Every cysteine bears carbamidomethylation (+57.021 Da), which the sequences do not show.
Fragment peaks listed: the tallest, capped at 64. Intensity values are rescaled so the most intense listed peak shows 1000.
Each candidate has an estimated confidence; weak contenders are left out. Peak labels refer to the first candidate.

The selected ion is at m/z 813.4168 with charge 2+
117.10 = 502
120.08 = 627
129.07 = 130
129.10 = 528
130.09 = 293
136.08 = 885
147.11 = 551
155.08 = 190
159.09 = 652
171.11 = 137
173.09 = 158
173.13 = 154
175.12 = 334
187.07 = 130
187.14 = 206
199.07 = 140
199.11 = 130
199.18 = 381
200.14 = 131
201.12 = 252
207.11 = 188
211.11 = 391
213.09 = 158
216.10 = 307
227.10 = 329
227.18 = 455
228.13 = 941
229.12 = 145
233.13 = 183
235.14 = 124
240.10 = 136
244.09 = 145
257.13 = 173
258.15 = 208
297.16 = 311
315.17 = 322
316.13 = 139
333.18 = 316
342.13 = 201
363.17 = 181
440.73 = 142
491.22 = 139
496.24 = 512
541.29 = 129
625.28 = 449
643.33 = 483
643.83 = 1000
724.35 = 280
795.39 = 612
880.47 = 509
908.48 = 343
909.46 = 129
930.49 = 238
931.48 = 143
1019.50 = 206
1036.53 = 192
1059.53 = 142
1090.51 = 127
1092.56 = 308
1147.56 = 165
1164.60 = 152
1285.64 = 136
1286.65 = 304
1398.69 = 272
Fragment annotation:
147.11 → y1
333.18 → y3
496.24 → y4
625.28 → y5
724.35 → y6
795.39 → y7
908.48 → y8
1036.53 → y9
1164.60 → y10
1398.69 → y12
228.13 → b2
315.17 → b3
129.10 → y1-H2O
130.09 → y1-NH3
258.15 → y2-H2O
1019.50 → y9-NH3
1147.56 → y10-NH3
211.11 → b2-NH3
297.16 → b3-H2O
200.14 → a2
171.11 → AV internal
187.07 → GE internal
201.12 → VE-CO internal
216.10 → QS internal
229.12 → VE internal
257.13 → QQ internal
363.17 → QSF internal
491.22 → QSFQ internal
120.08 → F immonium
136.08 → Y immonium
Best match: VQSFQQIAVEYGEK
Probability: 99%
Molecular formula: C73H112N18O24 | Calculated mass: 1624.8097 Da | Precursor error: +5.8 ppm | Share of listed intensity explained: 53% | Backbone bonds with an ion: 11 of 13 | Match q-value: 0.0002 | Source protein: UDP-Glucose Glycoprotein glucosylTransferase (uggt-1, Q9GPA0) | Residues: 110-123 | Protein's organism: Caenorhabditis elegans | Residues the ladder does not order: V1-Q2, G12-E13

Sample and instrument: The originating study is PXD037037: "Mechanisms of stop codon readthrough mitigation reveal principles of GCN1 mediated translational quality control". The study's record names Caenorhabditis elegans and Homo sapiens. The protease here was trypsin. Fragmentation by HCD; spectra measured on Q Exactive HF.